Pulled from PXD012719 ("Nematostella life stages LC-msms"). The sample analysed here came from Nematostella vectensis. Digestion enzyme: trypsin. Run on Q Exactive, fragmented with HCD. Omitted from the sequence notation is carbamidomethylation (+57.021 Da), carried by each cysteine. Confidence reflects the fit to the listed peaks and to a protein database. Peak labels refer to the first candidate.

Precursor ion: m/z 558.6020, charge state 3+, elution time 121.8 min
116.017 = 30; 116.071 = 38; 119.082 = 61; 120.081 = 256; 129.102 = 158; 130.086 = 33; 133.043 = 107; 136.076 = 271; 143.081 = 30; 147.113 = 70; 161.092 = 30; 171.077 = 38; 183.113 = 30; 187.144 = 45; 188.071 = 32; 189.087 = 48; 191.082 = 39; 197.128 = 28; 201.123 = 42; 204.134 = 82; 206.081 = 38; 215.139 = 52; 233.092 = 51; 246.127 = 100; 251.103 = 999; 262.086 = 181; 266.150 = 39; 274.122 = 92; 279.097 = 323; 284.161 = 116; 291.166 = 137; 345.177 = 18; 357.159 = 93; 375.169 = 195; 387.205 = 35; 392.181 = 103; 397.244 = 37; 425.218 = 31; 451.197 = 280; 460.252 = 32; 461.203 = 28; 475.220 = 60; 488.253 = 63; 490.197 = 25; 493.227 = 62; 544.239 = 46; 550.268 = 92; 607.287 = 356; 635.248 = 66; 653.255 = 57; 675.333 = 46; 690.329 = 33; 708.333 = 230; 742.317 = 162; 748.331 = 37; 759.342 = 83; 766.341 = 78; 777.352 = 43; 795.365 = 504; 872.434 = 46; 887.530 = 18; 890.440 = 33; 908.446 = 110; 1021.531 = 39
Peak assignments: 147.11 = y1, 204.13 = y2, 291.17 = y3, 451.20 = y4, 550.27 = y5, 607.29 = y6, 708.33 = y7, 795.37 = y8, 908.45 = y9, 1021.53 = y10, 279.10 = b2, 392.18 = b3, 493.23 = b4, 653.26 = b5, 766.34 = b6, 129.10 = y1-H2O, 130.09 = y1-NH3, 690.33 = y7-H2O, 777.35 = y8-H2O, 890.44 = y9-H2O, 475.22 = b4-H2O, 635.25 = b5-H2O, 748.33 = b6-H2O, 251.10 = a2, 161.09 = internal ST-CO, 171.08 = internal ST-H2O, 183.11 = internal LS-H2O, 187.14 = internal LT-CO, 189.09 = internal ST, 197.13 = internal LT-H2O, 201.12 = internal LS, 215.14 = internal LT, 246.13 = internal CL-CO, 262.09 = internal TC, 274.12 = internal CL, 345.18 = internal STGV, 357.16 = internal LTC-H2O, 375.17 = internal LTC, 387.21 = internal CLL, 488.25 = internal LTCL, 133.04 = Imm-C(cam), 136.08 = Imm-Y
Leading candidate: DYLTCLLSTGVCSGK [0.99]
Mods: only the fixed ones | Error: +2.5 ppm | Explained intensity: 81% | Bonds covered: 13 of 14 | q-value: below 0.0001 | Organism: Nematostella vectensis | Residues the ladder does not order: D1-Y2